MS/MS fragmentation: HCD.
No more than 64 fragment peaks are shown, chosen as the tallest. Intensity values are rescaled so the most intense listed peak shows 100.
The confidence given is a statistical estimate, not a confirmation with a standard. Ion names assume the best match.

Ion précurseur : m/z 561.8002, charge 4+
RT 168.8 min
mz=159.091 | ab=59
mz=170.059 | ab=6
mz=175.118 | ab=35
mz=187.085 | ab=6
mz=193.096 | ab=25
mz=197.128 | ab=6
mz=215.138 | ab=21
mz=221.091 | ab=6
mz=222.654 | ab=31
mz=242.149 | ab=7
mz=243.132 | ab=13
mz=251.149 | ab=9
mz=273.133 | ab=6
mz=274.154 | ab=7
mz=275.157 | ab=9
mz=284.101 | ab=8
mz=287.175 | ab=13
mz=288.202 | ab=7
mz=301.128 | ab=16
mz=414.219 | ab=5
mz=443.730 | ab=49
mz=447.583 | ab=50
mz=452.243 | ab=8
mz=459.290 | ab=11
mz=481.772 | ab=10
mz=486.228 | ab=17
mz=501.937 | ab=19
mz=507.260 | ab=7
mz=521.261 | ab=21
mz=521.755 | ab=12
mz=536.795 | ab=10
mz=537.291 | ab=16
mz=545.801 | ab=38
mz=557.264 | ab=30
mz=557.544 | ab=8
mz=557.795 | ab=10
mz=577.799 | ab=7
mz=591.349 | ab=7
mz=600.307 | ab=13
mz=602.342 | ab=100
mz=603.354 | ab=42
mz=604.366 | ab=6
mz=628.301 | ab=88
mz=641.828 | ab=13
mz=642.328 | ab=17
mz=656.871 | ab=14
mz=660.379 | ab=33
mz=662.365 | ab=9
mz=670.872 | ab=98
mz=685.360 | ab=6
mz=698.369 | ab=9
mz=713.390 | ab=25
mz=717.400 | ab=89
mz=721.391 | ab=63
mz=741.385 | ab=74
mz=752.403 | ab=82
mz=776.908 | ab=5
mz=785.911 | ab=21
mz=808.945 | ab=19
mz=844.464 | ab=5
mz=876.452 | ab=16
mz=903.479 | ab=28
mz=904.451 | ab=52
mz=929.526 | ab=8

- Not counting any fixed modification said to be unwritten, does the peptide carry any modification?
  No reportable modification.

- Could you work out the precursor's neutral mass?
  Subtract 1.00728 from the m/z and multiply the result by 4: 2243.172 Da.

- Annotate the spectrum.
  175.118: y1; 215.138: internal EL-CO; 222.654: y3^2+; 242.149: internal LQ; 243.132: internal EL; 251.149: internal HL; 273.133: internal YH-CO; 287.175: y4^2+; 301.128: internal YH; 447.583: y10^3+; 481.772: y7^2+; 486.228: b4; 501.937: y11^3+; 521.261: b9^2+; 536.795: y8-H2O^2+; 537.291: y8-NH3^2+; 545.801: y8^2+; 557.264: b5; 557.544: p-NH3^4+; 557.795: p-NH3^4+ M+1; 577.799: b10^2+; 600.307: a6; 602.342: y9^2+; 628.301: b6; 641.828: b11^2+; 642.328: b11^2+ M+1; 662.365: y10-NH3^2+; 670.872: y10^2+; 685.360: y5-NH3; 698.369: b12^2+; 713.390: a7; 741.385: b7; 752.403: y11^2+; 808.945: y12^2+; 844.464: y13^2+; 876.452: a8; 904.451: b8

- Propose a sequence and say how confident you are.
  REAEAAIYHLQLFEELRR
Confidence: 0.99